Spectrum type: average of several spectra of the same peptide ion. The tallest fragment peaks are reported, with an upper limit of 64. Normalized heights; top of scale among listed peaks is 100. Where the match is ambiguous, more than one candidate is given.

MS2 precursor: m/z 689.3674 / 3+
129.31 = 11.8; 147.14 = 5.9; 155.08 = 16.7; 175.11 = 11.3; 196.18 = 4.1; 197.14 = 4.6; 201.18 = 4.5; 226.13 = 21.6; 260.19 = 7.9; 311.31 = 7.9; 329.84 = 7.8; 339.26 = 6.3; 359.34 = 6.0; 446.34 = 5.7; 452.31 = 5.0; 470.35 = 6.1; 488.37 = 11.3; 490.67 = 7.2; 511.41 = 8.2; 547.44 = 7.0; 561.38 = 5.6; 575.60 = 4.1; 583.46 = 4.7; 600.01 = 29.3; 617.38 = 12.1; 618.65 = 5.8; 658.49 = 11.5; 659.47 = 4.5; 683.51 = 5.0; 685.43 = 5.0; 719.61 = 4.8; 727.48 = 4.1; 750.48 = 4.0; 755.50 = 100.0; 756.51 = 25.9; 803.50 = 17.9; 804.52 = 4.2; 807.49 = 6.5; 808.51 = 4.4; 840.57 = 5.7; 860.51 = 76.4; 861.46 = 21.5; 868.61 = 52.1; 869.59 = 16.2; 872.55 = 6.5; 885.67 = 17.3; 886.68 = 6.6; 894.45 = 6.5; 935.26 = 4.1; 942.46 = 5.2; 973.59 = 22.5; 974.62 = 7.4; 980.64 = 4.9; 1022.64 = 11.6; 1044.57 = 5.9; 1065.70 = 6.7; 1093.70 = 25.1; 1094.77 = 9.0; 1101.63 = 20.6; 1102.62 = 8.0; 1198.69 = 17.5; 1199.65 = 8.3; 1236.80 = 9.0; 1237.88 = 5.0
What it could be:
#1 ARLEIGDIPGALGDAEEAIR: confident
Bonds covered: 12 of 19; Order not shown by the fragments: A1-I5, G6-D7, D14-A15, A18-I19
Ions assigned:
y1+ 175.11
y3+ 359.34
b4-H2O+ 452.31
y4+ 488.37
b11++ 547.44
b5+ 583.46
y12++ 600.01
y5+ 617.38
a7+ 727.48
b7+ 755.50
b7+ M+1 756.51
y7+ 803.50
y7+ M+1 804.52
a8+ 840.57
y8+ 860.51
y8+ M+1 861.46
b8+ 868.61
b8+ M+1 869.59
y9+ 973.59
y9+ M+1 974.62
b10+ 1022.64
y10+ 1044.57
b11+ 1093.70
b11+ M+1 1094.77
y11+ 1101.63
y11+ M+1 1102.62
y12+ 1198.69
y12+ M+1 1199.65

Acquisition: The sample derives from Zea mays. Ions fragmented via HCD. Expect fragment mass errors of up to 0.5 m/z.